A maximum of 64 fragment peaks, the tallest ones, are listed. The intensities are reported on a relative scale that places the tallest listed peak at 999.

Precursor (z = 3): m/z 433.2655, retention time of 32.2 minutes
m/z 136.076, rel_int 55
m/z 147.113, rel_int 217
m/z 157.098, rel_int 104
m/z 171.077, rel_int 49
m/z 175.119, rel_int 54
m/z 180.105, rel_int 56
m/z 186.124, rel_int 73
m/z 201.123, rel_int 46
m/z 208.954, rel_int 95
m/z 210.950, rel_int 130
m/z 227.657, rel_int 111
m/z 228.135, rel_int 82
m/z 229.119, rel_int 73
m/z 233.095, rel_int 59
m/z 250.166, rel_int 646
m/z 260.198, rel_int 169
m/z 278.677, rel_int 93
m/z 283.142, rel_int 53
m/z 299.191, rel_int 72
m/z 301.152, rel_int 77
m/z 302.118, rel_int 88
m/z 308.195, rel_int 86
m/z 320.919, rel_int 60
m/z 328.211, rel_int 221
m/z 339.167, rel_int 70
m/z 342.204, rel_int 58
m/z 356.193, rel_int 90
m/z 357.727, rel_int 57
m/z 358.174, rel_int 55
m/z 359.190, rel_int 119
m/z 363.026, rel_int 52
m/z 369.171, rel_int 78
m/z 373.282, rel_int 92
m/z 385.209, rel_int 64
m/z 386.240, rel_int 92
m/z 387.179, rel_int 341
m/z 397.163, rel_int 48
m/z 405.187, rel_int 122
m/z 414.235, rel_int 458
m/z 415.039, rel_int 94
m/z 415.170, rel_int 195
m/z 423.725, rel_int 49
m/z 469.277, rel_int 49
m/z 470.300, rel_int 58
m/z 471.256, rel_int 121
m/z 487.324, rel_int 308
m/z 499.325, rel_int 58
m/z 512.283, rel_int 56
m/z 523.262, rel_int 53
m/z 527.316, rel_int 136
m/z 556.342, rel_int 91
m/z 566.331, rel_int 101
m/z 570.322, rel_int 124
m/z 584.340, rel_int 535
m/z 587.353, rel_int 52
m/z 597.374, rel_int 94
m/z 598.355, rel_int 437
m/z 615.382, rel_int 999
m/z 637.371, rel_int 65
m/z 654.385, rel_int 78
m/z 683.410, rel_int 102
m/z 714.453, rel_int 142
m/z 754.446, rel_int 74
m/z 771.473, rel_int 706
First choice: GKDLIGVQNLLK - 99%
Error: -1.4 ppm
Explained intensity: 60%
Cleavages seen: 10 of 11
From protein: Spectrin alpha chain, non-erythrocytic 1 (Sptan1, P16546)
Protein positions: 813-824
Taxon: Mus musculus
Precursor neutral mass: 1296.775 Da
Labelled peaks: 615.382 = y5, 771.473 = y7, 584.340 = b6, 414.235 = b4, 598.355 = y5-NH3, 487.324 = y4, 147.113 = y1, 260.198 = y2, 714.453 = y6, 527.316 = b5, 157.098 = int. GV, 683.410 = b7, 566.331 = b6-H2O, 373.282 = y3, 386.240 = y7^2, 556.342 = a6, 356.193 = int. QNL, 308.195 = y5^2, 228.135 = int. VQ, 301.152 = b3, 754.446 = y7-NH3, 229.119 = int. DL, 186.124 = b2, 499.325 = y9^2, 342.204 = b7^2, 470.300 = y4-NH3, 357.727 = y6^2, 283.142 = b3-H2O, 469.277 = int. QNLL, 201.123 = int. DL-CO

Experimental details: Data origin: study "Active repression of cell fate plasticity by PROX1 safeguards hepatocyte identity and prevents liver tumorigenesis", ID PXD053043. The origin of the sample is Mus musculus. The study asks whether lineage-specific repressors such as PROX1 actively suppress alternative cell fates to safeguard hepatocyte identity and prevent liver cancer. For the proteomics part, PROX1 was immunoprecipitated from nuclear lysates of mouse liver and hippocampus, with control IgG pull-downs, to identify PROX1 interaction partners. Conditions of this sample: strain: C57BL/6N; extract: nuclear lysate immunoprecipitation. Protease used: trypsin. Acquired on Orbitrap Exploris 480 with HCD.